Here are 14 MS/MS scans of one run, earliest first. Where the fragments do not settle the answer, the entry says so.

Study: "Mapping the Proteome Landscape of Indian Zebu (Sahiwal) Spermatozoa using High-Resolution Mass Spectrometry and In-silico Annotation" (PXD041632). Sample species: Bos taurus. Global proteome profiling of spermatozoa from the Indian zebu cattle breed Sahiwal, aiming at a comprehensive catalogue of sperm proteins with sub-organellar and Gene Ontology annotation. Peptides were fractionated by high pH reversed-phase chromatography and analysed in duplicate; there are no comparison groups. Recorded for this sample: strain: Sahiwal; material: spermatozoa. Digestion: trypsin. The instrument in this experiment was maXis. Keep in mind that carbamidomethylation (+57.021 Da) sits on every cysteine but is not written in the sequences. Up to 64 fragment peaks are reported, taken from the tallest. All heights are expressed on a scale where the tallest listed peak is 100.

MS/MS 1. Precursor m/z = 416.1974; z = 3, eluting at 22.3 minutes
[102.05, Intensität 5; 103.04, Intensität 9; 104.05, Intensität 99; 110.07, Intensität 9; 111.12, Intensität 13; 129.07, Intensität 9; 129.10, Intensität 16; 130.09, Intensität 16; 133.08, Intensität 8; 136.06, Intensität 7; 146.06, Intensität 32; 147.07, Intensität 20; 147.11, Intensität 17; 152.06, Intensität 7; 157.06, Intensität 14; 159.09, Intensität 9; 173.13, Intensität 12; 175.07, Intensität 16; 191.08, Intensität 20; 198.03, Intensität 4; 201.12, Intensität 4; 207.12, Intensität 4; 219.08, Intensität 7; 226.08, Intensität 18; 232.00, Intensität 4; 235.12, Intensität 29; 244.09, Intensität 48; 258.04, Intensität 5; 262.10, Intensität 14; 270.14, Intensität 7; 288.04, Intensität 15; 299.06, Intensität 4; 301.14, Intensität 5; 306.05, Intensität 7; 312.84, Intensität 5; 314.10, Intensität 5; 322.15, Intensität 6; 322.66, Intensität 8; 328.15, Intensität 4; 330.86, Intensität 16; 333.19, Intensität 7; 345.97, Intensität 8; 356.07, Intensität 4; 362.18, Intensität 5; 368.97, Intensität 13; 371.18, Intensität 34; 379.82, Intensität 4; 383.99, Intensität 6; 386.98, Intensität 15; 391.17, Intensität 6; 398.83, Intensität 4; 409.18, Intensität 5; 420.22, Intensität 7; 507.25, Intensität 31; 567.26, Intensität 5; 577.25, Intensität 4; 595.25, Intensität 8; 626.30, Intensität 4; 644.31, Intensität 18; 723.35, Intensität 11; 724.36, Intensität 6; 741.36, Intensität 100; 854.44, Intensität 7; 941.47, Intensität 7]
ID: MSSSLPHSSWK 99%
Modified residues: none; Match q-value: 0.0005; Order taken from the database: M1-S2
Peak annotations:
- y1, 147.11
- y2, 333.19
- y3, 420.22
- y4, 507.25
- y5, 644.31
- y5++, 322.66
- y6, 741.36
- y6++, 371.18
- y7, 854.44
- y8, 941.47
- b2, 219.08
- y1-H2O, 129.10
- y1-NH3, 130.09
- y5-H2O, 626.30
- y6-H2O, 723.35
- y6-H2O++, 362.18
- a2, 191.08
- int SS-CO, 147.07
- int SS-H2O, 157.06
- int SL-CO, 173.13
- int SS, 175.07
- int SL, 201.12
- int PH-CO, 207.12
- int PH, 235.12
- int SSS-H2O, 244.09
- int SSS, 262.10
- int PHS, 322.15
- int PHSS, 409.18
- int PHSSW, 595.25
- Imm-M, 104.05
- Imm-H, 110.07
- Imm-W, 159.09

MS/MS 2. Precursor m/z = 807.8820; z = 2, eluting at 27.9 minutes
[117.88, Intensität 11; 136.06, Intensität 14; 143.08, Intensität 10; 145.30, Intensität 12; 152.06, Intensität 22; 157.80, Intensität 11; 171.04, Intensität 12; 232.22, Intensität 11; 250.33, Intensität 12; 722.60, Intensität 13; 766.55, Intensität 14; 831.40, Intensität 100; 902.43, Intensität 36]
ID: AAEENVVAPPSVCSGK 60%; else none of these 40%
Peak annotations:
- y8, 831.40
- y9, 902.43
- b2, 143.08

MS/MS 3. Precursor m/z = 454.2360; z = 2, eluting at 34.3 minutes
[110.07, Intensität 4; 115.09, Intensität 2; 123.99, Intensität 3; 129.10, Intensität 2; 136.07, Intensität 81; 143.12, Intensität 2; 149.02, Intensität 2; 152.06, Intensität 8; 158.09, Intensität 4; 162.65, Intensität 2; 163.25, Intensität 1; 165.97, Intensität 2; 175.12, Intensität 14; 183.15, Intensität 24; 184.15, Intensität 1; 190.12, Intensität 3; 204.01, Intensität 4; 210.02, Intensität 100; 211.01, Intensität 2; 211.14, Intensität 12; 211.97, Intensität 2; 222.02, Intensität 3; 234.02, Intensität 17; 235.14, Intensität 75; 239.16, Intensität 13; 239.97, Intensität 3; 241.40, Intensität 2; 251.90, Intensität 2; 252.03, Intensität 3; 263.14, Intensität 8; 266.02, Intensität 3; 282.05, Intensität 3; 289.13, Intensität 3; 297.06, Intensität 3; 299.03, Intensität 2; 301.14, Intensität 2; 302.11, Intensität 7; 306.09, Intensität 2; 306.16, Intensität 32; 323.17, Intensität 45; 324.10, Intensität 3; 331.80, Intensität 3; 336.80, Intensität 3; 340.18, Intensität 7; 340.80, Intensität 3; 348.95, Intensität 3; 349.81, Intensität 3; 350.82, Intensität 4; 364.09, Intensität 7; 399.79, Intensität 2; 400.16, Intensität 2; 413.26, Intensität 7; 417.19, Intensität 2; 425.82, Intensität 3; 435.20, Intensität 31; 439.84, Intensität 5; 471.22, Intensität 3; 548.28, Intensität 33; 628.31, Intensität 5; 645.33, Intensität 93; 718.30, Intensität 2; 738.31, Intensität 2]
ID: YVPLEMR 99%
Modified residues: none; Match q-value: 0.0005; Order taken from the database: Y1-V2
Peak annotations:
- y1, 175.12
- y2, 306.16
- y3, 435.20
- y4, 548.28
- y5, 645.33
- y5++, 323.17
- b2, 263.14
- y1-NH3, 158.09
- y2-NH3, 289.13
- y3-H2O, 417.19
- y5-NH3, 628.31
- a2, 235.14
- int PL-CO, 183.15
- int PL, 211.14
- int PLE, 340.18
- int PLEM, 471.22
- Imm-Y, 136.07

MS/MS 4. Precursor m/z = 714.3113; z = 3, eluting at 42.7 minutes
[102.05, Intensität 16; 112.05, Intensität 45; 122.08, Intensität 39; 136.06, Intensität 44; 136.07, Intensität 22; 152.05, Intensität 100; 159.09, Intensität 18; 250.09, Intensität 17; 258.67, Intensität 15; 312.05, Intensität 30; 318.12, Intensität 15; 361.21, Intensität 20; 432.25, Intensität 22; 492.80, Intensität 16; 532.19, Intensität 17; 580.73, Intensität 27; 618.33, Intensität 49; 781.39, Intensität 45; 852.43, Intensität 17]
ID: KREEEEDEDEAYWASVR 90%
Modified residues: none; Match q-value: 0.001; Order taken from the database: K1-D9, S15-R17
Peak annotations:
- y3, 361.21
- y4, 432.25
- y5, 618.33
- y6, 781.39
- y7, 852.43
- b9++, 580.73
- Imm-E, 102.05
- Imm-Y, 136.07
- Imm-W, 159.09

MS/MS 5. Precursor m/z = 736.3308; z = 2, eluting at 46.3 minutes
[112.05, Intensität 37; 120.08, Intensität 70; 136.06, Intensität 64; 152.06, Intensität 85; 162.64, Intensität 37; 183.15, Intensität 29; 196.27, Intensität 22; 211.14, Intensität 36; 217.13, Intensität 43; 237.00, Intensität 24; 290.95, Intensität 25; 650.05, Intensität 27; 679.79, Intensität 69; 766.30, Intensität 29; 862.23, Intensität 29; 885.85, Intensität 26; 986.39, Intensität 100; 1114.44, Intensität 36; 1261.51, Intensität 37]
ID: LPFQGYESACSGR 90%
Modified residues: only the fixed ones; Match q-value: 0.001; Order taken from the database: F3-Q4, G5-R13
Peak annotations:
- y9, 986.39
- y11, 1261.51
- y12++, 679.79
- b2, 211.14
- a2, 183.15
- Imm-F, 120.08

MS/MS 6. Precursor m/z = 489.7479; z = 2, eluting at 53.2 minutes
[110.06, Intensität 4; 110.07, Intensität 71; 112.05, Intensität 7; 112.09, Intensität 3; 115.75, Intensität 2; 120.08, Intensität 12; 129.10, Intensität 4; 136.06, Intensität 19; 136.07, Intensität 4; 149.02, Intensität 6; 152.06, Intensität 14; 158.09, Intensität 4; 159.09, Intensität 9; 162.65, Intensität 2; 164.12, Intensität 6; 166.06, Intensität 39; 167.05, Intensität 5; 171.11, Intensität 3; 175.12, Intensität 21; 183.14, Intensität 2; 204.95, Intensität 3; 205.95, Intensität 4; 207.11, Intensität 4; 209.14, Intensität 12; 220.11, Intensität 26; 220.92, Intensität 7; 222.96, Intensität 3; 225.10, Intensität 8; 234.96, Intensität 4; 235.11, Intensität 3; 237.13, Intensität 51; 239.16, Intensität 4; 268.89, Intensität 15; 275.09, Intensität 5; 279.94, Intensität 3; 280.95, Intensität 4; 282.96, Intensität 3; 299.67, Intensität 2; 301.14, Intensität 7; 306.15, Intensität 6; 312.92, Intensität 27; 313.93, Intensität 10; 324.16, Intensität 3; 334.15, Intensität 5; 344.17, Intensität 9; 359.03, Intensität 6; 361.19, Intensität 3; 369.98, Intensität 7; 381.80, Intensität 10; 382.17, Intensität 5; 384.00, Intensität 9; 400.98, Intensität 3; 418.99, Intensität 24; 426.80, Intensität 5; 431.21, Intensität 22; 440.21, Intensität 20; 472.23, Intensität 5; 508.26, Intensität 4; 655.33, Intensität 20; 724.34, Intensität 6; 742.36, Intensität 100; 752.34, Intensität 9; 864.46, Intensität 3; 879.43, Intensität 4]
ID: VHSFFWR 99%
Modified residues: none; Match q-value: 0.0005; Order taken from the database: none
Peak annotations:
- y1, 175.12
- y2, 361.19
- y3, 508.26
- y4, 655.33
- y5, 742.36
- y6, 879.43
- y6++, 440.21
- b2, 237.13
- b3, 324.16
- y1-NH3, 158.09
- y2-NH3, 344.17
- y5-H2O, 724.34
- y6-H2O++, 431.21
- b3-H2O, 306.15
- a2, 209.14
- int HS, 225.10
- int FW, 334.15
- int SFF, 382.17
- Imm-H, 110.07
- Imm-R-NH3, 112.09
- Imm-F, 120.08
- Imm-W, 159.09

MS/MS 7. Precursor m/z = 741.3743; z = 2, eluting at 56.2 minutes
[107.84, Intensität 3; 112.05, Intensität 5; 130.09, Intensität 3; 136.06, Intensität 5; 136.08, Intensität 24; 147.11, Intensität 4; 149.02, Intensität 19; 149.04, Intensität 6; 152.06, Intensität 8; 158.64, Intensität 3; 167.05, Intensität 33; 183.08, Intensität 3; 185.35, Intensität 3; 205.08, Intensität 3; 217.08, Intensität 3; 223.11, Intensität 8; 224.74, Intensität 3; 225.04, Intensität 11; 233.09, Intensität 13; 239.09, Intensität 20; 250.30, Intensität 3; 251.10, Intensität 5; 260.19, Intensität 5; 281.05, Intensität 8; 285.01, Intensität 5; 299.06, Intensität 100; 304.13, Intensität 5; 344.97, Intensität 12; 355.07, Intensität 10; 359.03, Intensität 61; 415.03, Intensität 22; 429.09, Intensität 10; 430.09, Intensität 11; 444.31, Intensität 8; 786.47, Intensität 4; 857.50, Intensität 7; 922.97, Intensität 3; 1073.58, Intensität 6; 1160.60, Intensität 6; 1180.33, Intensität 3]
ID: YSASSEANDIALIK 99%
Modified residues: none; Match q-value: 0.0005; Order taken from the database: Y1-S2, S5-E6, N8-I10, A11-L12
Peak annotations:
- y1, 147.11
- y2, 260.19
- y4, 444.31
- y7, 786.47
- y8, 857.50
- y10, 1073.58
- y11, 1160.60
- b2, 251.10
- y1-NH3, 130.09
- b2-H2O, 233.09
- b3-H2O, 304.13
- a2, 223.11
- Imm-Y, 136.08

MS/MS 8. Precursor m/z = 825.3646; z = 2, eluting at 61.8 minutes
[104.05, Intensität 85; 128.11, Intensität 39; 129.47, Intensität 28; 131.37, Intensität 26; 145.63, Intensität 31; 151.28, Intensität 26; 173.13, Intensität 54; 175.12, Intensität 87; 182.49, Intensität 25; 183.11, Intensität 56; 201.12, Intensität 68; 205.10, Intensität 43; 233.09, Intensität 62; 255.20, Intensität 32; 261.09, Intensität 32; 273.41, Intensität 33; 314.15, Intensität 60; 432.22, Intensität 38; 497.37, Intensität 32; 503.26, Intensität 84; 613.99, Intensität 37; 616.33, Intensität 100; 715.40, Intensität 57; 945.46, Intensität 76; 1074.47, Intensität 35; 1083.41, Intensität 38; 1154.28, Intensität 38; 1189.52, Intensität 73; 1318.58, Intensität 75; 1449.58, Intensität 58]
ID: VTMEDEDDVLAAADR 99%
Modified residues: none; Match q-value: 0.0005; Order taken from the database: V1-T2, D5-E6, A12-D14
Peak annotations:
- y1, 175.12
- y4, 432.22
- y5, 503.26
- y6, 616.33
- y7, 715.40
- y9, 945.46
- y11, 1189.52
- y12, 1318.58
- y13, 1449.58
- b2, 201.12
- b2-H2O, 183.11
- b3-H2O, 314.15
- a2, 173.13
- int TM-CO, 205.10
- int TM, 233.09
- int ME, 261.09
- Imm-M, 104.05

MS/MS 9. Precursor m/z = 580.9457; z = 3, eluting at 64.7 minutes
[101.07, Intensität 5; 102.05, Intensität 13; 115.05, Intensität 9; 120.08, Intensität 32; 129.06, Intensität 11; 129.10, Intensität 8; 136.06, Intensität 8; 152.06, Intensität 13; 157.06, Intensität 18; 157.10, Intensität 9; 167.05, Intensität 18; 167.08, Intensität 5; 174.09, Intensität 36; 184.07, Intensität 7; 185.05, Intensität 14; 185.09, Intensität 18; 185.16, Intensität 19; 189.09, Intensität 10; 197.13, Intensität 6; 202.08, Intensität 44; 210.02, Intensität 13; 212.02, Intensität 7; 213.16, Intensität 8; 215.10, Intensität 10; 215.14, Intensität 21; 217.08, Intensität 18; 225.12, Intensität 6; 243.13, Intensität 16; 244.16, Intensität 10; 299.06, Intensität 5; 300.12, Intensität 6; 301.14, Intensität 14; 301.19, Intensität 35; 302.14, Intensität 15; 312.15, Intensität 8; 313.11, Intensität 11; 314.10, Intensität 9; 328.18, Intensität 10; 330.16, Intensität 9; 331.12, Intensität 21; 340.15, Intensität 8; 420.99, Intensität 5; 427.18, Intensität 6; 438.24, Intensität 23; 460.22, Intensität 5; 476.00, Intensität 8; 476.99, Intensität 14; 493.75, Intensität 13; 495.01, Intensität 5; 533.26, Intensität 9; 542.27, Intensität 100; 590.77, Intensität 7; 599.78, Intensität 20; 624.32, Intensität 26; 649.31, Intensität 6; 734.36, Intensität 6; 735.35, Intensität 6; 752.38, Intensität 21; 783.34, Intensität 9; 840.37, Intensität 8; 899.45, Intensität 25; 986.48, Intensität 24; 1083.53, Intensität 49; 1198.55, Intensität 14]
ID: NSELVDPSFQWHGPK 99%
Modified residues: none; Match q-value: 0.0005; Order taken from the database: N1-S2, P14-K15
Peak annotations:
- y2, 244.16
- y3, 301.19
- y4, 438.24
- y5, 624.32
- y6, 752.38
- y7, 899.45
- y8, 986.48
- y8++, 493.75
- y9, 1083.53
- y9++, 542.27
- y10, 1198.55
- y10++, 599.78
- y11++, 649.31
- b2, 202.08
- b3, 331.12
- y1-H2O, 129.10
- y6-NH3, 735.35
- y9-H2O++, 533.26
- y10-H2O++, 590.77
- b2-H2O, 184.07
- b2-NH3, 185.05
- b3-H2O, 313.11
- b3-NH3, 314.10
- b4-NH3, 427.18
- a2, 174.09
- int PS-CO, 157.10
- int PS-H2O, 167.08
- int PS, 185.09
- int LV-CO, 185.16
- int SE-CO, 189.09
- int LV, 213.16
- int VD, 215.10
- int EL-CO, 215.14
- int SE, 217.08
- int EL-H2O, 225.12
- int EL, 243.13
- int DPS, 300.12
- int VDP, 312.15
- int LVD, 328.18
- int SEL, 330.16
- int PSFQ, 460.22
- Imm-Q, 101.07
- Imm-E, 102.05
- Imm-F, 120.08

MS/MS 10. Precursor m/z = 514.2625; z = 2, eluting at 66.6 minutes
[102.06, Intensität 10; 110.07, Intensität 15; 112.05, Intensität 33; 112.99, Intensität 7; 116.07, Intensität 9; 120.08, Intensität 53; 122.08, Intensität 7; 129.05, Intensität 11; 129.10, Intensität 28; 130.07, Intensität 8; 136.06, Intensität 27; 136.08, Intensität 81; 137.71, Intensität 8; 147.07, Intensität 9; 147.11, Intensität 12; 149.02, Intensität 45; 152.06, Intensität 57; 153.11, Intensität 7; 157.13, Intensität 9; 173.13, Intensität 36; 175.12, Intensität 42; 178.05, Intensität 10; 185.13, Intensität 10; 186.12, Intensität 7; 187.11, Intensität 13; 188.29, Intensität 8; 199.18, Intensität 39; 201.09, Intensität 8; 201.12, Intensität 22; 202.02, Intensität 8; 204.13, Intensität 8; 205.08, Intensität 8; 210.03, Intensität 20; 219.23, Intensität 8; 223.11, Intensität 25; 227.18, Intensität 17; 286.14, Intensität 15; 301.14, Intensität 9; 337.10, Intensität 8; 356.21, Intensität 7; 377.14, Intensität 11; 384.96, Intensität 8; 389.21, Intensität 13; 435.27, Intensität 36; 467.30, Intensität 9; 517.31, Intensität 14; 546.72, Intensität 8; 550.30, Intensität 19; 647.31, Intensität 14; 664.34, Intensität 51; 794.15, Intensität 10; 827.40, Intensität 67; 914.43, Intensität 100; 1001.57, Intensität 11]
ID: ISYNDFLR 99%
Modified residues: none; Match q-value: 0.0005; Order taken from the database: F6-L7
Peak annotations:
- y1, 175.12
- y3, 435.27
- y4, 550.30
- y5, 664.34
- y6, 827.40
- y7, 914.43
- b2, 201.12
- y5-NH3, 647.31
- a2, 173.13
- int NDF, 377.14
- Imm-F, 120.08
- Imm-Y, 136.08

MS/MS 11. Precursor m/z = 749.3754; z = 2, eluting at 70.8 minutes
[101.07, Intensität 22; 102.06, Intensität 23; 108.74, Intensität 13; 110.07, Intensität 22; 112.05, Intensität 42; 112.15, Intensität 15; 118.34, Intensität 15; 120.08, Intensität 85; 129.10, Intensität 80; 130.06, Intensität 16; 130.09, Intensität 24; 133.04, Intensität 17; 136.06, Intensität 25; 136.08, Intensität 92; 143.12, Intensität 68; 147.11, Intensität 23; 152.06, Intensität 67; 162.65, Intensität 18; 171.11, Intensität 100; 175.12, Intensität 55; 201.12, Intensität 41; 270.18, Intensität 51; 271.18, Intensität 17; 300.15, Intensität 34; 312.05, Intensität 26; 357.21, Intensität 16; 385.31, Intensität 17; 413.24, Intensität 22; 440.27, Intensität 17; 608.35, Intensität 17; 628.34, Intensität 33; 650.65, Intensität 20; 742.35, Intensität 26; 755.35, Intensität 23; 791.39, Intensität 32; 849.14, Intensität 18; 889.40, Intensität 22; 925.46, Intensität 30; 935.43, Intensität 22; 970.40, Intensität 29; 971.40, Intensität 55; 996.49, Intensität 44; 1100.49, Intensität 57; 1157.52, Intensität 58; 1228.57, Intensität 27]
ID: GLVAGPNFEYFQR 90%
Modified residues: none; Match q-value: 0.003; Order taken from the database: G1-L2, G5-F8, E9-Q12
Peak annotations:
- y1, 175.12
- y5, 742.35
- y9, 1157.52
- y10, 1228.57
- b2, 171.11
- b3, 270.18
- a2, 143.12
- Imm-Q, 101.07
- Imm-E, 102.06
- Imm-F, 120.08
- Imm-Y, 136.08

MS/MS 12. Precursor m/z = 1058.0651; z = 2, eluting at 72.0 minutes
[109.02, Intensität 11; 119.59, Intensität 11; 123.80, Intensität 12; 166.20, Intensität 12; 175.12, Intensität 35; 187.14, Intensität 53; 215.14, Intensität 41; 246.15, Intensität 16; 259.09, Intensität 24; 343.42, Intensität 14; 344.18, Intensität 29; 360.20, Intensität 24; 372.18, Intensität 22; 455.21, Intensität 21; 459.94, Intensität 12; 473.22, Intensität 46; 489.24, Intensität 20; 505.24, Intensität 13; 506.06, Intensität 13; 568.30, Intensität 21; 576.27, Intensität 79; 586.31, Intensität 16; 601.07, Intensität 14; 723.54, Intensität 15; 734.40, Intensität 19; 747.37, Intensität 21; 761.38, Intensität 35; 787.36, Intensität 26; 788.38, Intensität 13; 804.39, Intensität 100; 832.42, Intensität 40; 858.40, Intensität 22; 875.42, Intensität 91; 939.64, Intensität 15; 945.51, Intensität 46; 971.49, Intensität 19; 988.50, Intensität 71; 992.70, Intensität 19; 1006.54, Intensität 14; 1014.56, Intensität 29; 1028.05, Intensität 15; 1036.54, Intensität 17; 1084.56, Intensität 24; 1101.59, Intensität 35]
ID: TIEELQQKILCAKAENAR 90%
Modified residues: only the fixed ones; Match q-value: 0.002; Order taken from the database: T1-I2, Q6-A14
Peak annotations:
- y1, 175.12
- y2, 246.15
- y3, 360.20
- y4, 489.24
- b2, 215.14
- b3, 344.18
- b4, 473.22
- b5, 586.31
- b4-H2O, 455.21
- b5-H2O, 568.30
- a2, 187.14
- int IEE, 372.18

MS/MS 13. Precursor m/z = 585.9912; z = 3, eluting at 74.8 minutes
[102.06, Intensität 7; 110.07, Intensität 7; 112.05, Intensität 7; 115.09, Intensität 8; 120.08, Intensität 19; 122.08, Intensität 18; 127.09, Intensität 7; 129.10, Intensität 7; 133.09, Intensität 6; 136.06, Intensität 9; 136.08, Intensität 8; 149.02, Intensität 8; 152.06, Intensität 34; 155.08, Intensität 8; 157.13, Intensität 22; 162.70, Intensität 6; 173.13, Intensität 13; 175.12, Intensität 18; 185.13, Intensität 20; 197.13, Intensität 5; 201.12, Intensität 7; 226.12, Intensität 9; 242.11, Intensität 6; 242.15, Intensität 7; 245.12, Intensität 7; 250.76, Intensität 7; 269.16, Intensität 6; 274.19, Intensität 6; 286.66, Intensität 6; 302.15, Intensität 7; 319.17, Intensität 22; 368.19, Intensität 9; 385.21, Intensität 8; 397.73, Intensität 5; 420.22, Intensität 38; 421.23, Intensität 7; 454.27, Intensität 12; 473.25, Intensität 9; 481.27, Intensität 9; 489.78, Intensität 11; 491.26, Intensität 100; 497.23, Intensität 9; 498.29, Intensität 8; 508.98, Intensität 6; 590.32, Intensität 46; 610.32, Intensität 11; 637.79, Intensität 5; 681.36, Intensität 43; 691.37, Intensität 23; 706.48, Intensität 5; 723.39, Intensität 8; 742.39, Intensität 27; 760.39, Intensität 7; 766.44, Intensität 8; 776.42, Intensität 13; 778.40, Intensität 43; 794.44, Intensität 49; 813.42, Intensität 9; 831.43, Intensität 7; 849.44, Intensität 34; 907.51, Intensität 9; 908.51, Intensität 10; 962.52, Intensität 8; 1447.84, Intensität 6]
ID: LAGPAAAELLASTVATGSR 99%
Modified residues: none; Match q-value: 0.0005; Order taken from the database: L1-A2, P4-A6, A7-E8, G17-S18
Peak annotations:
- y1, 175.12
- y3, 319.17
- y4, 420.22
- y5, 491.26
- y6, 590.32
- y7, 691.37
- y8, 778.40
- y9, 849.44
- y10, 962.52
- b2, 185.13
- b3, 242.15
- b6, 481.27
- b8, 681.36
- b9, 794.44
- b10, 907.51
- y2-NH3, 245.12
- y3-NH3, 302.15
- y5-H2O, 473.25
- y6-H2O++, 286.66
- y8-H2O, 760.39
- y9-H2O, 831.43
- y18-NH3++, 813.42
- b9-H2O, 776.42
- a2, 157.13
- a9, 766.44
- int GP-CO, 127.09
- int GP, 155.08
- int TV-CO, 173.13
- int TV, 201.12
- int AGP, 226.12
- int AAEL, 385.21
- Imm-E, 102.06
- b10 M+1, 908.51

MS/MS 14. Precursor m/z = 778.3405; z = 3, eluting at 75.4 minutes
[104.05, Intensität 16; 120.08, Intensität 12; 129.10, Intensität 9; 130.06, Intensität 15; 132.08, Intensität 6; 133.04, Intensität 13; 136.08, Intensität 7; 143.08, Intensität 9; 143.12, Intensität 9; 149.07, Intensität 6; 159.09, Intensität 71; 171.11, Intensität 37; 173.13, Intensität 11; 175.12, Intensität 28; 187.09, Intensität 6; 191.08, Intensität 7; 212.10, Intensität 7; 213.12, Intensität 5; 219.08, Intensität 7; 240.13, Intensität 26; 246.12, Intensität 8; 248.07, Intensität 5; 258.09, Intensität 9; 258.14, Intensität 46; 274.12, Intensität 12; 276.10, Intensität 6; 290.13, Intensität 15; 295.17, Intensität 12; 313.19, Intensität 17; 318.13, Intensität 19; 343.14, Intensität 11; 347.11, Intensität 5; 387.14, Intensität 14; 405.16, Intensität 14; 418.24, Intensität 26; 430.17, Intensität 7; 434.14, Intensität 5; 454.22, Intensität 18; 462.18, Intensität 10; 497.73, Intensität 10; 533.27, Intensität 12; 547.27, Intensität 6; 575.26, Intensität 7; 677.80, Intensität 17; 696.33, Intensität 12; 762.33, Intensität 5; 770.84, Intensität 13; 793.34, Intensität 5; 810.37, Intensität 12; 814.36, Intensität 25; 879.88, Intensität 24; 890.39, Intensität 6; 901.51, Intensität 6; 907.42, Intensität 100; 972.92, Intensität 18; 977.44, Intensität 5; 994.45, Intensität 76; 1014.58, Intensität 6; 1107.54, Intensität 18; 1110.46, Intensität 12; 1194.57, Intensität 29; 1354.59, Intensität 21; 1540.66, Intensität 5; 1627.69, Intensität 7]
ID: IGSMWMSWCSLSPNYDKDR 99%
Modified residues: only the fixed ones; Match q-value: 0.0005; Order taken from the database: K17-D18
Peak annotations:
- y1, 175.12
- y3, 418.24
- y4, 533.27
- y5, 696.33
- y6, 810.37
- y7, 907.42
- y7++, 454.22
- y8, 994.45
- y8++, 497.73
- y9, 1107.54
- y10, 1194.57
- y11, 1354.59
- y11++, 677.80
- y12++, 770.84
- y13++, 814.36
- y14++, 879.88
- y15++, 972.92
- y18++, 1110.46
- b2, 171.11
- b3, 258.14
- b5, 575.26
- b7, 793.34
- y7-NH3, 890.39
- y12-NH3++, 762.33
- b3-H2O, 240.13
- a2, 143.12
- a5, 547.27
- int SM-CO, 191.08
- int PN, 212.10
- int SM, 219.08
- int SW-CO, 246.12
- int CS, 248.07
- int GSM-H2O, 258.09
- int SW, 274.12
- int GSM, 276.10
- int MW, 318.13
- int WC, 347.11
- int SMW-H2O, 387.14
- int SMW, 405.16
- int GSMW, 462.18
- Imm-M, 104.05
- Imm-C(cam), 133.04
- Imm-Y, 136.08
- Imm-W, 159.09